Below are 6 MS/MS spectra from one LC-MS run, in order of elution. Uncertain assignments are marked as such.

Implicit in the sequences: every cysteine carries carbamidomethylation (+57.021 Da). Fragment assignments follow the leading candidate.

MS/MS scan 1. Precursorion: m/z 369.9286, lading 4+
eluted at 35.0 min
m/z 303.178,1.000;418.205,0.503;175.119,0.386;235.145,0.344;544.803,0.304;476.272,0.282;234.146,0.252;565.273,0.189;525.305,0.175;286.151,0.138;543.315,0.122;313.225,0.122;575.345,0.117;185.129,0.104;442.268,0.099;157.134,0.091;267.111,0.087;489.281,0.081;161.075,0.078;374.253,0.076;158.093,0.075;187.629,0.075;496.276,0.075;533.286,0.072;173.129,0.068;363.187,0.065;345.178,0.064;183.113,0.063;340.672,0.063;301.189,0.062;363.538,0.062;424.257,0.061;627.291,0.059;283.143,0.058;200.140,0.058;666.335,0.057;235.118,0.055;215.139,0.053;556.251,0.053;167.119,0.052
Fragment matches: 489.281: y4; 161.075: a2; 374.253: y3; 187.629: y3^2
Call: GMYEHELQDARK - 0.60
Likely also present: KAIETFDQR (3+), giving 175.119: y1; 200.140: b2; 303.178: y2; 313.225: b3; 418.205: y3; 442.268: b4; 543.315: b5; 565.273: y4

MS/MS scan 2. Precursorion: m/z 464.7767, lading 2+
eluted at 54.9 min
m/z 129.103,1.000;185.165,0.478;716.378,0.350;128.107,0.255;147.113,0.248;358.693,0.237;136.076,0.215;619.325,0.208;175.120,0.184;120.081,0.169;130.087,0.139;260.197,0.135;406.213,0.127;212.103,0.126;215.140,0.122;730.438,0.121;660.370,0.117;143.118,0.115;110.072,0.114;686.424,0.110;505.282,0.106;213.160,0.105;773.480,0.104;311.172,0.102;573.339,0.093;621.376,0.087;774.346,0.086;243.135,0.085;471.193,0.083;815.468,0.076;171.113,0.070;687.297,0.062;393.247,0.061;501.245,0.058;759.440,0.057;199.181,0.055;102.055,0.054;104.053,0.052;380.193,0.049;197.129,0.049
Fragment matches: 175.120: y1; 215.140: a2; 686.424: y6; 243.135: b2; 815.468: y7; 102.055: Imm-E
Call: IEEAIVVR - 0.70; IGGINDVLK - 0.05

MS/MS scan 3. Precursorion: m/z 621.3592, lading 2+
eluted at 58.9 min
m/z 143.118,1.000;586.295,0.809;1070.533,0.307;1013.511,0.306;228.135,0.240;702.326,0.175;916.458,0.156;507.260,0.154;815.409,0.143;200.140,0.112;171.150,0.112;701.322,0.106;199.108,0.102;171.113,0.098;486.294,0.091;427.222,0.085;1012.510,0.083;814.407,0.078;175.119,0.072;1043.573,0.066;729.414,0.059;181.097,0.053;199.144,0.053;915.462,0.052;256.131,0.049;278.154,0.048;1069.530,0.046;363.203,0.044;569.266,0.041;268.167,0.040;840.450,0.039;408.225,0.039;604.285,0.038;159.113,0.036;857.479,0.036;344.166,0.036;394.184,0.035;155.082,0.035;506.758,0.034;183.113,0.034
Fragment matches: 171.150: a2; 486.294: y4; 1043.573: y10; 729.414: y7; 199.144: b2; 268.167: b3-H2O; 840.450: y8-NH3; 857.479: y8
Call: VVSVQAATPLEK - 0.90

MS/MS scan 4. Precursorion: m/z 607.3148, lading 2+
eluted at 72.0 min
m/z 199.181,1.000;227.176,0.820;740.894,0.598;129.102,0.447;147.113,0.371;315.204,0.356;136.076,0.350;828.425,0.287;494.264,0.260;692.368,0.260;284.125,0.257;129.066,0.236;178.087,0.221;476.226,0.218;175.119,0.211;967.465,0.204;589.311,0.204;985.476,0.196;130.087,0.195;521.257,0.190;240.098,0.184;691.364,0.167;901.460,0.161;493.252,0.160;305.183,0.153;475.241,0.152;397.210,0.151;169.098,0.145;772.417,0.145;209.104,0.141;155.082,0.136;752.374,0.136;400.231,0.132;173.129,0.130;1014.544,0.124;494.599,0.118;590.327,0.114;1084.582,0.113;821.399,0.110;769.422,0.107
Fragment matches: 136.076: Imm-Y; 476.226: b4-NH3; 967.465: b8-H2O; 589.311: b5-NH3; 985.476: b8; 240.098: b2-NH3; 493.252: b4; 475.241: b4-H2O; 752.374: b6-NH3
Call: QQVHIYSEIP - 0.60
Likely also present: VTIECVIPQR (2+), giving 175.119: y1; 400.231: y3; 772.417: y6; 901.460: y7; 1014.544: y8

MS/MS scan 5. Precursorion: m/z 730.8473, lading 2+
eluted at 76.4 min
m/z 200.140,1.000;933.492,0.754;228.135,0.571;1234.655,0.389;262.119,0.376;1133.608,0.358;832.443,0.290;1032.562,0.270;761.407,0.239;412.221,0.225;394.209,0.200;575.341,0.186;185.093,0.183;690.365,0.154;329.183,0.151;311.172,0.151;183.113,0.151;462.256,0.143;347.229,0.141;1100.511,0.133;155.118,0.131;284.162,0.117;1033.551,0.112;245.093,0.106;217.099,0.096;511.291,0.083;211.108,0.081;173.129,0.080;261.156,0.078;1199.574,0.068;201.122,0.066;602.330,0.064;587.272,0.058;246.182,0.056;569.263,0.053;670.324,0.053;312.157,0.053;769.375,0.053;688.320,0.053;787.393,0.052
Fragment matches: 262.119: b2; 1100.511: y9; 245.093: b2-NH3; 261.156: y2; 1199.574: y10; 602.330: y5
Call: FNVGDYYNNLNK - 0.90
Likely also present: NLTTVTAADLDTVK (2+), giving 228.135: b2; 246.182: y2; 329.183: b3; 347.229: y3; 462.256: y4; 575.341: y5; 690.365: y6; 761.407: y7; 832.443: y8; 933.492: y9; 1032.562: y10; 1133.608: y11; 1234.655: y12

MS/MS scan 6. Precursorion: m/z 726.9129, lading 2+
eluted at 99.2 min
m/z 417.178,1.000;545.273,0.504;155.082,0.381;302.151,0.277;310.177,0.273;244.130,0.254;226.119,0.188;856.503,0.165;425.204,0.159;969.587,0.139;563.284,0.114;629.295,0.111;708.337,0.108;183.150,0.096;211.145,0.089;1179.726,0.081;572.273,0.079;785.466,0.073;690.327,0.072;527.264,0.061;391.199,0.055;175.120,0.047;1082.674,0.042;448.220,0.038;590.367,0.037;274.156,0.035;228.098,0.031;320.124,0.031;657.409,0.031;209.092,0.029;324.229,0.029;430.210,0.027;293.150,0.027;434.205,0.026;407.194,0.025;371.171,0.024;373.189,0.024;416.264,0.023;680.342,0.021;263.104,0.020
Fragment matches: 856.503: y7; 969.587: y8; 1179.726: y10; 785.466: y6; 175.120: y1; 1082.674: y9; 590.367: y10^2; 657.409: y5; 416.264: y3
Call: DGTPLLAQQLLQR - 0.90

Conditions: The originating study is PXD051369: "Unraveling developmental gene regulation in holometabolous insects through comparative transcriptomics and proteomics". Species sampled: Bombyx mori. The sample: material: whole animal; time: pupa, day 3 post-pupation; stage: pupa. The peptides result from digestion with trypsin. Instrument: Orbitrap Exploris 480; fragmentation: HCD.